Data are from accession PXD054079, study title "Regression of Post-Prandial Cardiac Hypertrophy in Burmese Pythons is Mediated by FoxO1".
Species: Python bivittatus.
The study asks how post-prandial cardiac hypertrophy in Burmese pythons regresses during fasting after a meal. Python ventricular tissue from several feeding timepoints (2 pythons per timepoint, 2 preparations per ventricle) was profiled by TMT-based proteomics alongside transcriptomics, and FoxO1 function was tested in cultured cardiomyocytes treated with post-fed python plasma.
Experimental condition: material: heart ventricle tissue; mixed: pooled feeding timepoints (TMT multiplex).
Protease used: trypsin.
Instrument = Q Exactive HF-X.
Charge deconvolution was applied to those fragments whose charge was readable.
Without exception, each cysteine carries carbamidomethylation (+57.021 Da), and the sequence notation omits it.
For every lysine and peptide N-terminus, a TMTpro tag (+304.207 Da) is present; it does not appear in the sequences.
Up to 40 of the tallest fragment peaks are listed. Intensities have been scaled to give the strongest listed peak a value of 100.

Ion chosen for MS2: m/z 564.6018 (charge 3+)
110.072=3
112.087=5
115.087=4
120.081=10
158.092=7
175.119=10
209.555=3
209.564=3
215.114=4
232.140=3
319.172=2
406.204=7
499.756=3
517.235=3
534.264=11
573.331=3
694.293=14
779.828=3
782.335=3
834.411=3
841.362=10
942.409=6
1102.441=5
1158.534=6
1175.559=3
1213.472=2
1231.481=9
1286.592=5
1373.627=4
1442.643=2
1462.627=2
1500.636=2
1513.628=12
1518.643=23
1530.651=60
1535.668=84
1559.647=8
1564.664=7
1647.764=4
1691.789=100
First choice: RECTFCQSSGR
P(correct): 99%
Lower-ranked matches: n/a
Precursor error: -0.3 ppm
Explained intensity: 51%
Bond coverage: 10 of 10
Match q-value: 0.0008
Termini: one end was not made by the enzyme
Fragment matches:
1691.789  prec
694.293  y6
534.264  y5
175.119  y1
120.081  imm. F
841.362  y7
1231.481  y10
158.092  y1-17
406.204  y4
942.409  y8
1158.534  b6
112.087  imm. R-17
1102.441  y9
1286.592  b7
1373.627  b8
215.114  y2-17
573.331  b2-17
517.235  y5-17
834.411  b4-17
499.756  b5^2
232.140  y2
319.172  y3
1213.472  y10-18
1442.643  b9-18